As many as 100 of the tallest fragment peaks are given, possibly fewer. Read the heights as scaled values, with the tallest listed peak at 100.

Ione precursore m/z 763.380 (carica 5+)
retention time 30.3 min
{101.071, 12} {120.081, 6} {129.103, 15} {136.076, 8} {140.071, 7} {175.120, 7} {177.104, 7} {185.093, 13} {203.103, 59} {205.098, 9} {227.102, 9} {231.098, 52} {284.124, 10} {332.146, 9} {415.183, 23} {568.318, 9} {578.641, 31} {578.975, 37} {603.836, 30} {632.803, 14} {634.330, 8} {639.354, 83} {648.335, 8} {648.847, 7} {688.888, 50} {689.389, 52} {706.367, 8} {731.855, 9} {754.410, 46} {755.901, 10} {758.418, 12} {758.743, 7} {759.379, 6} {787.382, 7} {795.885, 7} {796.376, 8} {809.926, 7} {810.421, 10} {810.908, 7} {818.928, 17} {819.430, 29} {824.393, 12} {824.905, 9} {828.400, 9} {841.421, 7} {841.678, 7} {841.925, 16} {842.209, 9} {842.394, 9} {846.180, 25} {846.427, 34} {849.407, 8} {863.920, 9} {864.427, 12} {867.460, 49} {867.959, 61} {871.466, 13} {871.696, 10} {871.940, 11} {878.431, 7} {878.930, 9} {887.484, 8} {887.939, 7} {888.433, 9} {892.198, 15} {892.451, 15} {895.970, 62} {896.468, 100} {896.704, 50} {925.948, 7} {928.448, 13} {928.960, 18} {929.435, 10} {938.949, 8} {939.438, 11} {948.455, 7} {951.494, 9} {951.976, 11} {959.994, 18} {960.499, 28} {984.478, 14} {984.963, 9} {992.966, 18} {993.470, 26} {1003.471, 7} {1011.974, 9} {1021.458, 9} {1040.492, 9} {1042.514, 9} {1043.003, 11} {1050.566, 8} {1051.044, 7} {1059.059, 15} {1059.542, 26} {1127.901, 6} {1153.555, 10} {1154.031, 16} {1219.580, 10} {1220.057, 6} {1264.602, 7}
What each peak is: y1 at 175.120, y10 2+ at 568.318, y11 2+ at 603.836, y12 2+ at 639.354, y13 2+ at 688.888, y14 2+ at 754.410, y15 2+ at 818.928, y16 2+ at 867.460, y16 3+ at 578.641, y17 2+ at 895.970, y18 2+ at 959.994, y20 2+ at 1059.059, y20 3+ at 706.367, b2 at 231.098, b3 at 332.146, b9 at 1021.458, b18 2+ at 1011.974, b19 2+ at 1040.492, y15-H2O 2+ at 809.926, y15-NH3 2+ at 810.421, y18-NH3 2+ at 951.494, b4-H2O at 415.183, b8-H2O at 888.433, b17-H2O 2+ at 938.949, b17-NH3 2+ at 939.438, b18-NH3 2+ at 1003.471, a2 at 203.103, a9 at 993.470, internal GPE at 284.124, immonium Q at 101.071, immonium Y at 136.076, y16 3+ isotope at 578.975, y13 2+ isotope at 689.389, y15 2+ isotope at 819.430, y16 2+ isotope at 867.959, y17 2+ isotope at 896.468, y18 2+ isotope at 960.499
Top hit: TETTPYGRDPEKTGYPTQGPEMVAAITREGAYVAR
Confidence: 90%
Modified residues: none
Formula: C165H258N46O56S
Monoisotopic mass: 3811.8476 Da
Bonds covered: 14 of 34
Protein match: 2-oxoglutarate ferredoxin oxidoreductase subunit beta (SAMN02745219_02101, A0A1M6HU90)
Residues: 144-178

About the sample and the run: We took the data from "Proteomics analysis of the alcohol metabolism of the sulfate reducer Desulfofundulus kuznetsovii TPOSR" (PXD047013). In terms of species, the sample is from Desulfofundulus sp. TPOSR. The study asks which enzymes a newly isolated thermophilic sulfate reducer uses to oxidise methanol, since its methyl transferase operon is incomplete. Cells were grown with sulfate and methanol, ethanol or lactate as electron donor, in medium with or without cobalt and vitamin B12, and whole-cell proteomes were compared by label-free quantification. Sample details: strain: TPOSR (DSM 110707); genome: GCF_011393055.1; material: cells; treatment: lactate (20 mM) as electron donor; time: mid-exponential phase. Digestion was done with trypsin. The mass spectrometer used was Orbitrap Exploris 480, with HCD as the fragmentation method.